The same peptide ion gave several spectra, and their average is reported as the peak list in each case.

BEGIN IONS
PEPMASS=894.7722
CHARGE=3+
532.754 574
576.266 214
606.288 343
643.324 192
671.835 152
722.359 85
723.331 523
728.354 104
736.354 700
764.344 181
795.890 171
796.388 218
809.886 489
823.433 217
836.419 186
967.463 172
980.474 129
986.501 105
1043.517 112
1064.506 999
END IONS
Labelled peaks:
- y(5), 576.266
- y(6), 723.331
- y(7), 836.419
- y(8), 967.463
- y(9), 1064.506
- y(9) 2+, 532.754
- y(10) 2+, 606.288
- b(7), 823.433
- b(8), 986.501
- b(9), 1043.517
- b(11) 2+, 643.324
- b(12) 2+, 671.835
- b(13) 2+, 736.354
- b(14) 2+, 809.886
- b(17) 2+, 980.474
Candidates, best first:
- YPNHVLVYGIEGEFPMIFNTDAR - 0.99
PTMs: none
Formula: C124H180N30O35S
Matched intensity: 87%
Order not fixed by the main ion series: Y1-V7, I10-E11, N19-R23

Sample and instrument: The origin of the sample is Zea mays. Fragmented using CID.